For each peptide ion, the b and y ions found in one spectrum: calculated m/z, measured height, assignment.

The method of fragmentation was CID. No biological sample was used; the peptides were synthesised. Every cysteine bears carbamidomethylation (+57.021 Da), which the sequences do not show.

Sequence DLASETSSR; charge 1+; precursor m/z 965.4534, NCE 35
300.155 1 b(3)
349.183 1 y(3)
387.187 1 b(4)
450.231 11 y(4)
516.230 1 b(5)
579.273 1 y(5)
617.278 1 b(6)
666.305 2 y(6)
704.310 1 b(7)
737.342 5 y(7)
791.342 1 b(8)
850.427 100 y(8)

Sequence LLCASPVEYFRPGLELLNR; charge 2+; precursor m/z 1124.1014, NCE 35
387.206 5 b(3)
402.246 3 y(3)
458.243 1 b(4)
515.330 29 y(4)
534.320 1 y(9)²⁺
545.275 3 b(5)
607.854 1 y(10)²⁺
642.328 1 b(6)
644.373 6 y(5)
689.385 36 y(11)²⁺
717.366 1 b(12)²⁺
741.396 2 b(7)
745.877 1 b(13)²⁺
753.907 6 y(12)²⁺
757.457 5 y(6)
802.419 1 b(14)²⁺
803.441 2 y(13)²⁺
814.478 5 y(7)
851.967 15 y(14)²⁺
866.940 1 b(15)²⁺
870.439 4 b(8)
895.483 22 y(15)²⁺
911.531 100 y(8)
923.482 4 b(16)²⁺
931.002 22 y(16)²⁺
980.024 2 b(17)²⁺
1011.017 18 y(17)²⁺
1033.502 6 b(9)
1037.046 1 b(18)²⁺
1067.559 12 y(18)²⁺
1067.632 12 y(9)
1180.571 4 b(10)
1214.700 3 y(10)
1336.672 39 b(11)
1377.764 13 y(11)
1433.725 1 b(12)
1490.746 12 b(13)
1506.806 1 y(12)
1603.830 4 b(14)
1605.875 2 y(13)
1702.927 2 y(14)
1732.873 23 b(15)
1789.960 1 y(15)
1845.957 3 b(16)
1860.997 1 y(16)
1959.041 3 b(17)

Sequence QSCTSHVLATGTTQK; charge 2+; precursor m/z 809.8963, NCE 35
275.171 6 y(2)
353.690 1 y(7)²⁺
376.129 10 b(3)
376.219 10 y(3)
410.232 3 y(8)²⁺
457.213 5 b(8)²⁺
477.176 9 b(4)
477.267 9 y(4)
528.296 9 y(10)²⁺
534.288 37 y(5)
543.256 4 b(10)²⁺
564.208 6 b(5)
571.767 10 b(11)²⁺
571.812 10 y(11)²⁺
622.290 1 b(12)²⁺
622.336 1 y(12)²⁺
635.336 66 y(6)
672.814 8 b(13)²⁺
701.267 19 b(6)
702.351 48 y(13)²⁺
706.373 100 y(7)
736.844 33 b(14)²⁺
819.457 98 y(8)
913.420 43 b(8)
918.525 48 y(9)
984.457 28 b(9)
1055.584 43 y(10)
1085.504 11 b(10)
1142.526 33 b(11)
1142.616 33 y(11)
1243.574 18 b(12)
1243.664 18 y(12)
1344.621 3 b(13)
1403.695 7 y(13)
1472.680 3 b(14)
1490.727 5 y(14)

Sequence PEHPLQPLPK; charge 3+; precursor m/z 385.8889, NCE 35
147.113 2 y(1)
227.103 13 b(2)
227.655 13 y(4)²⁺
231.111 1 b(4)²⁺
244.166 28 y(2)
287.653 18 b(5)²⁺
291.684 3 y(5)²⁺
348.226 1 y(6)²⁺
351.682 100 b(6)²⁺
357.250 3 y(3)
364.162 30 b(3)
396.753 42 y(7)²⁺
400.208 9 b(7)²⁺
454.302 73 y(4)
456.751 15 b(8)²⁺
461.214 3 b(4)
465.282 1 y(8)²⁺
505.277 3 b(9)²⁺
529.803 5 y(9)²⁺
574.298 21 b(5)
582.361 19 y(5)
695.445 2 y(6)
702.357 8 b(6)
792.498 2 y(7)
799.410 1 b(7)
912.494 1 b(8)

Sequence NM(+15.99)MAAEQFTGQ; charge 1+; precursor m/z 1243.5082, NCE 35
393.126 3 b(3)
452.214 5 y(4)
464.163 7 b(4)
535.200 9 b(5)
580.273 26 y(5)
664.243 25 b(6)
709.315 21 y(6)
780.352 21 y(7)
792.302 50 b(7)
851.389 23 y(8)
939.370 99 b(8)
982.430 32 y(9)
1040.418 100 b(9)
1097.439 68 b(10)
1129.465 14 y(10)

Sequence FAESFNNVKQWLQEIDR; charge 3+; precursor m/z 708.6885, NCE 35
219.113 5 b(2)
290.146 3 y(2)
330.669 1 y(5)²⁺
348.155 4 b(3)
387.211 2 y(6)²⁺
403.230 6 y(3)
435.187 3 b(4)
480.251 1 y(7)²⁺
519.256 2 b(9)²⁺
532.273 13 y(4)
544.280 3 y(8)²⁺
582.256 2 b(5)
583.285 2 b(10)²⁺
608.328 8 y(9)²⁺
657.862 4 y(10)²⁺
660.331 39 y(5)
676.325 11 b(11)²⁺
696.299 1 b(6)
732.867 12 b(12)²⁺
771.905 23 y(12)²⁺
773.415 22 y(6)
796.896 6 b(13)²⁺
810.342 1 b(7)
845.439 20 y(13)²⁺
861.418 5 b(14)²⁺
888.955 50 y(14)²⁺
909.410 6 b(8)
917.960 2 b(15)²⁺
953.476 100 y(15)²⁺
959.495 5 y(7)
975.473 3 b(16)²⁺
988.995 16 y(16)²⁺
1037.505 2 b(9)
1087.553 2 y(8)
1165.564 3 b(10)
1215.648 1 y(9)
1314.716 1 y(10)
1351.643 1 b(11)
1428.759 1 y(11)
1464.727 1 b(12)
1592.786 1 b(13)

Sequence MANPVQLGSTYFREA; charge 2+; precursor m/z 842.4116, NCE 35
317.128 11 b(3)
375.199 14 y(3)
414.181 2 b(4)
437.209 1 y(7)²⁺
513.249 10 b(5)
522.261 23 y(9)²⁺
522.267 23 y(4)
586.291 1 y(10)²⁺
635.825 2 y(11)²⁺
641.308 16 b(6)
684.351 47 y(12)²⁺
685.330 23 y(5)
733.366 23 b(13)²⁺
741.373 57 y(13)²⁺
754.392 47 b(7)
776.891 4 y(14)²⁺
786.378 19 y(6)
797.888 38 b(14)²⁺
811.413 16 b(8)
873.410 24 y(7)
898.445 7 b(9)
930.432 100 y(8)
999.493 7 b(10)
1043.516 48 y(9)
1162.556 7 b(11)
1171.574 35 y(10)
1270.643 4 y(11)
1309.625 10 b(12)
1367.695 50 y(12)
1465.726 2 b(13)
1481.738 4 y(13)

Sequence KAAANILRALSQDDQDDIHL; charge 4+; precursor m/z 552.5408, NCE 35
200.139 1 b(2)
228.632 1 b(5)²⁺
249.140 1 y(4)²⁺
269.161 6 y(2)
271.176 1 b(3)
280.180 1 b(8)³⁺
285.174 1 b(6)²⁺
306.653 1 y(5)²⁺
341.554 4 b(10)³⁺
341.716 4 b(7)²⁺
342.214 2 b(4)
370.565 7 b(11)³⁺
370.682 7 y(6)²⁺
382.245 6 y(3)
413.251 1 b(12)³⁺
419.767 9 b(8)²⁺
428.196 7 y(7)²⁺
455.285 4 b(9)²⁺
456.257 4 b(5)
485.709 4 y(8)²⁺
489.935 18 b(14)³⁺
497.272 15 y(4)
511.827 100 b(10)²⁺
532.622 15 b(15)³⁺
546.941 1 y(14)³⁺
555.343 5 b(11)²⁺
569.341 4 b(6)
570.964 3 b(16)³⁺
584.636 2 y(15)³⁺
593.255 4 y(10)²⁺
609.306 4 b(17)³⁺
612.299 33 y(5)
619.372 33 b(12)²⁺
622.650 1 y(16)³⁺
646.329 1 y(17)³⁺
649.797 1 y(11)²⁺
670.008 1 y(18)³⁺
676.886 26 b(13)²⁺
682.425 1 b(7)
685.315 1 y(12)²⁺
692.687 8 b(19)³⁺
693.687 5 y(19)³⁺
734.399 29 b(14)²⁺
740.357 18 y(6)
763.366 5 y(13)²⁺
798.429 2 b(15)²⁺
819.908 1 y(14)²⁺
838.526 2 b(8)
855.384 5 y(7)
876.450 1 y(15)²⁺
909.563 1 b(9)
913.456 6 b(17)²⁺
933.471 1 y(16)²⁺
970.411 4 y(8)
1004.508 1 y(18)²⁺
1022.647 1 b(10)
1038.527 1 b(19)²⁺
1098.470 1 y(9)
1109.679 1 b(11)
1185.502 1 y(10)
1369.623 1 y(12)

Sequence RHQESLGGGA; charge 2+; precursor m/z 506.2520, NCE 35
147.076 3 y(2)
204.098 5 y(3)
261.119 24 y(4)
294.167 26 b(2)
319.654 2 b(5)²⁺
374.203 14 y(5)
376.196 8 b(6)²⁺
404.707 36 b(7)²⁺
422.226 24 b(3)
428.201 11 y(9)²⁺
433.217 63 b(8)²⁺
461.235 100 y(6)
461.728 100 b(9)²⁺
551.268 27 b(4)
590.278 12 y(7)
638.300 20 b(5)
718.337 20 y(8)
751.385 82 b(6)
808.406 19 b(7)
855.396 2 y(9)
865.427 9 b(8)
922.449 1 b(9)

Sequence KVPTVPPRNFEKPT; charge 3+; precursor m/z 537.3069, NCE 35
173.110 1 y(3)²⁺
217.118 3 y(2)
228.171 4 b(2)
263.173 1 b(5)²⁺
311.166 1 y(5)²⁺
325.223 1 b(3)
345.213 1 y(3)
368.187 1 y(6)²⁺
426.271 1 b(4)
438.277 1 b(8)²⁺
446.238 1 y(7)²⁺
474.256 1 y(4)
494.764 5 y(8)²⁺
525.340 7 b(5)
543.291 3 y(9)²⁺
592.825 2 y(10)²⁺
622.392 1 b(6)
633.354 2 b(11)²⁺
643.349 2 y(11)²⁺
691.875 100 y(12)²⁺
697.401 3 b(12)²⁺
719.445 1 b(7)
735.367 1 y(6)
741.409 16 y(13)²⁺
745.928 2 b(13)²⁺
875.546 1 b(8)
891.468 1 y(7)
988.521 1 y(8)
989.589 1 b(9)
1085.574 1 y(9)
1184.642 1 y(10)
1265.700 1 b(11)
1285.690 1 y(11)

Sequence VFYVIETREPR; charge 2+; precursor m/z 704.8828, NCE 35
247.144 7 b(2)
272.172 56 y(2)
329.685 5 y(5)²⁺
394.206 4 y(6)²⁺
401.214 5 y(3)
410.207 19 b(3)
450.749 3 y(7)²⁺
500.283 4 y(8)²⁺
509.276 8 b(4)
557.315 5 y(4)
569.301 1 b(9)²⁺
581.814 12 y(9)²⁺
617.827 3 b(10)²⁺
622.360 5 b(5)
655.349 8 y(10)²⁺
658.363 26 y(5)
751.403 2 b(6)
787.406 5 y(6)
852.450 1 b(7)
900.490 6 y(7)
999.558 3 y(8)
1008.551 9 b(8)
1137.594 100 b(9)
1162.621 2 y(9)
1234.647 5 b(10)
1309.690 1 y(10)

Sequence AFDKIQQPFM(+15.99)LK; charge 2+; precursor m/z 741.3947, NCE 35
219.113 1 b(2)
260.197 4 y(2)
334.140 4 b(3)
352.192 1 b(6)²⁺
390.210 1 y(6)²⁺
407.232 6 y(3)
416.222 1 b(7)²⁺
454.239 1 y(7)²⁺
462.235 20 b(4)
464.748 1 b(8)²⁺
538.282 1 b(9)²⁺
554.301 5 y(4)
574.828 85 y(9)²⁺
575.319 85 b(5)
611.800 3 b(10)²⁺
632.342 27 y(10)²⁺
651.353 100 y(5)
668.342 4 b(11)²⁺
703.377 30 b(6)
705.876 5 y(11)²⁺
779.412 18 y(6)
831.436 57 b(7)
907.471 58 y(7)
928.489 2 b(8)
1020.555 56 y(8)
1075.557 9 b(9)
1148.650 2 y(9)
1222.593 9 b(10)
1263.677 6 y(10)
1335.677 11 b(11)
1410.745 1 y(11)

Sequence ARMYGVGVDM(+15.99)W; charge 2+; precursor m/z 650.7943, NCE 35
205.097 7 y(1)
228.146 5 b(2)
290.139 1 b(5)²⁺
352.133 18 y(2)
359.186 4 b(3)
368.184 1 b(7)²⁺
467.159 47 y(3)
475.232 4 b(9)²⁺
522.249 38 b(4)
548.749 31 b(10)²⁺
566.228 6 y(4)
579.271 14 b(5)
615.276 4 y(10)²⁺
623.249 79 y(5)
678.339 100 b(6)
722.318 10 y(6)
735.361 12 b(7)
779.339 30 y(7)
834.429 87 b(8)
942.403 4 y(8)
949.456 27 b(9)
1073.443 8 y(9)
1096.491 35 b(10)

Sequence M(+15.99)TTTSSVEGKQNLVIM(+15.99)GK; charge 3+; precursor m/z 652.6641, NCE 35
204.134 1 y(2)
249.090 5 b(2)
282.165 1 y(5)²⁺
350.138 1 b(3)
351.170 2 y(3)
451.186 3 b(4)
459.758 2 y(8)²⁺
464.254 12 y(4)
538.218 3 b(5)
552.316 9 y(10)²⁺
563.322 12 y(5)
616.837 11 y(11)²⁺
640.793 100 b(12)²⁺
666.371 4 y(12)²⁺
676.406 3 y(6)
697.335 5 b(13)²⁺
709.887 8 y(13)²⁺
724.318 1 b(7)
746.869 2 b(14)²⁺
753.403 11 y(14)²⁺
790.449 4 y(7)
803.927 24 y(15)²⁺
853.361 1 b(8)
854.451 38 y(16)²⁺
876.929 1 b(16)²⁺
904.975 7 y(17)²⁺
905.440 7 b(17)²⁺
910.382 22 b(9)
918.508 2 y(8)
1038.477 1 b(10)
1046.603 1 y(9)
1103.624 1 y(10)
1166.536 1 b(11)
1232.667 1 y(11)
1331.735 1 y(12)